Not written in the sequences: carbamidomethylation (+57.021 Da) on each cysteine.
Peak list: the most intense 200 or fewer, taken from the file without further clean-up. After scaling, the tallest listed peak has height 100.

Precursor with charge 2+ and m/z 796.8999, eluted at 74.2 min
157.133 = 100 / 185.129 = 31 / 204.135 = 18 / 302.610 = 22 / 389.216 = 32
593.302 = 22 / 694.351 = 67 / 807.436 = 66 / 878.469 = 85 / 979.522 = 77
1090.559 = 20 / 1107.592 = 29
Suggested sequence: ALDDAQTALTGFGQGK (confidence 99%)
Mods: none
Calculated monoisotopic mass: 1591.7842 Da
Error: +0.7 ppm
Share of listed intensity explained: 91%
Cleavages seen: 8 of 15
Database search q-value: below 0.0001
Measured neutral mass: 1591.785 Da
Ions assigned:
157.13  a_2
185.13  b_2
204.14  y_2
389.22  y_4
593.30  y_6
694.35  y_7
807.44  y_8
878.47  y_9
979.52  y_10
1090.56  y_11-NH3

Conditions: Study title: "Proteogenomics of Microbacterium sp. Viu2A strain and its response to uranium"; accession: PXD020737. The sample under study is from Microbacterium sp. Sample conditions: strain: Viu2A. The protein sample was treated with trypsin for digestion. Data acquired on Q Exactive HF.